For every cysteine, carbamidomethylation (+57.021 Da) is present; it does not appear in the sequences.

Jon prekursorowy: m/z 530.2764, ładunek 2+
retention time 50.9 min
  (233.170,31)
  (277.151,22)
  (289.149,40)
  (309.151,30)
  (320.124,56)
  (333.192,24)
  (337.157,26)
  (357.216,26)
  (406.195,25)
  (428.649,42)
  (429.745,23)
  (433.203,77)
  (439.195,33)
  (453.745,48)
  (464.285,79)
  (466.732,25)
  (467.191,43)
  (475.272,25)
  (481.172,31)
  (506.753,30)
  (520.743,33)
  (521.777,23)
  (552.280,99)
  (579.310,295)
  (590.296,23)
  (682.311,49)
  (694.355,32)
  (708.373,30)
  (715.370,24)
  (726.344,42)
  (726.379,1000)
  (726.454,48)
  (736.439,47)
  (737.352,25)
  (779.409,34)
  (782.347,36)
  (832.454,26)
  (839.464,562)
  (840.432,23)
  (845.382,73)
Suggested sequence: GYLFDGFLK
Estimated confidence: confident, 99%
Cleavages seen: 4 of 8; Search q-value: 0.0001; Source protein: Zinc-finger protein (CCNA_03512, A0A0H3CDH3); Taxon: Caulobacter vibrioides; Order not shown by the fragments: G1-Y2, G6-K9
Peak assignments: 726.379 = y6+ | 839.464 = y7+ | 579.310 = y5+ | 464.285 = y4+ | 320.124 = internal FDG | 467.191 = internal FDGF | 782.347 = b7-H2O+ | 708.373 = y6-H2O+

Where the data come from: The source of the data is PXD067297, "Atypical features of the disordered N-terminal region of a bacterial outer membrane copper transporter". The sample analysed here came from Caulobacter vibrioides NA1000. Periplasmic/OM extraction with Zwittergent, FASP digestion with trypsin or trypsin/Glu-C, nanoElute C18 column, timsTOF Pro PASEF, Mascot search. Conditions of this sample: strain: NA1000; medium: PYE. enzyme=trypsin. Acquisition was done on timsTOF Pro.